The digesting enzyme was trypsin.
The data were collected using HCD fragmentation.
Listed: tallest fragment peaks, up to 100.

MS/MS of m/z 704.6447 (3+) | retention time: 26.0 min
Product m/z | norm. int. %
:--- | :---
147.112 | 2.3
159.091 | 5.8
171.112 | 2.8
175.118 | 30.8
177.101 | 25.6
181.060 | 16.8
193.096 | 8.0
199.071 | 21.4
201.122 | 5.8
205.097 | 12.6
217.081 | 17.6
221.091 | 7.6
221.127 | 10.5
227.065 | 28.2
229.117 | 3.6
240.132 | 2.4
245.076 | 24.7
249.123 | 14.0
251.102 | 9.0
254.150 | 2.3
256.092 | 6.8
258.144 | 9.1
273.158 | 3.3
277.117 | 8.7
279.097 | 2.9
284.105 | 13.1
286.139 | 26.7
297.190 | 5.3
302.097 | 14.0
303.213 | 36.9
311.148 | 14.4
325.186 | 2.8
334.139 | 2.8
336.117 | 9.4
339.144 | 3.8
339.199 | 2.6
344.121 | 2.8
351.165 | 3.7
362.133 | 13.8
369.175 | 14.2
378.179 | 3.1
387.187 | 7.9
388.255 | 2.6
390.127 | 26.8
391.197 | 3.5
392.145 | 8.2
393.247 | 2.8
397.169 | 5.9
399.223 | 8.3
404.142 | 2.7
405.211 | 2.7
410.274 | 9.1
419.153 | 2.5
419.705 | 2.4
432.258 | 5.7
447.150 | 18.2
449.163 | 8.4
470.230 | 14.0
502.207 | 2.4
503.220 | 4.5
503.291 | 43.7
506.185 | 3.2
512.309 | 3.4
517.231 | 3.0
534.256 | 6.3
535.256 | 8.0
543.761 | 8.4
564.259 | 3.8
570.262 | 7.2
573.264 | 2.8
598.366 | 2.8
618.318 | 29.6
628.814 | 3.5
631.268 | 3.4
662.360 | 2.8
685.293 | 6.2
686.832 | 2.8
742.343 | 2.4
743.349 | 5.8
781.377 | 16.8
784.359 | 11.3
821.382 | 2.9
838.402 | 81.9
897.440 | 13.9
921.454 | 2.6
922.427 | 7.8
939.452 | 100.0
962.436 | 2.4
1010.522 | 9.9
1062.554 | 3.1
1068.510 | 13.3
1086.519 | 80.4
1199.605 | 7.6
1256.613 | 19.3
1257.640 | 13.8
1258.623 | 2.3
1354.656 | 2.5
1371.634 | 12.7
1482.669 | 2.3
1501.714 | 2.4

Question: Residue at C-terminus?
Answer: It is arginine (R).

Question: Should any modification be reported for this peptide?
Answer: None.

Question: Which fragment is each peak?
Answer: y_1 at 175.12, y_2 at 303.21, y_3 at 432.26, y_4 at 503.29, y_5 at 618.32, y_6 at 781.38, y_6^2 at 391.20, y_7 at 838.40, y_7^2 at 419.71, y_8 at 939.45, y_8^2 at 470.23, y_9 at 1086.52, y_9^2 at 543.76, y_10 at 1199.61, y_11 at 1256.61, y_11^2 at 628.81, y_12 at 1371.63, b_2 at 245.08, y_7-NH3 at 821.38, y_8-NH3 at 922.43, y_9-H2O at 1068.51, y_9-NH3^2 at 535.26, y_13-H2O at 1482.67, y_13-NH3^2 at 742.34, b_2-H2O at 227.07, b_3-H2O at 390.13, b_4-H2O at 447.15, a_2 at 217.08, int(GL) at 171.11, int(GF-CO) at 177.10, int(YG-CO) at 193.10, int(GF) at 205.10, int(YG) at 221.09, int(FT-CO) at 221.13, int(EK-H2O) at 240.13, int(FT) at 249.12, int(DY-CO) at 251.10, int(EK) at 258.14, int(FE) at 277.12, int(DY) at 279.10, int(EDG) at 302.10, int(GFE) at 334.14, int(DYG) at 336.12, int(FED) at 392.15, int(GFED) at 449.16

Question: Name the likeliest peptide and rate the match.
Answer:
1. EDYGFEDGLFTGYDAEKR: 0.99
Looks chimeric with: DLGLLIVDEEHR, charge 2, m/z 704.87; its peaks: b_2 at 229.12, b_3 at 286.14, b_4 at 399.22, b_5 at 512.31, y_4 at 570.26, y_6 at 784.36, y_7 at 897.44, y_8 at 1010.52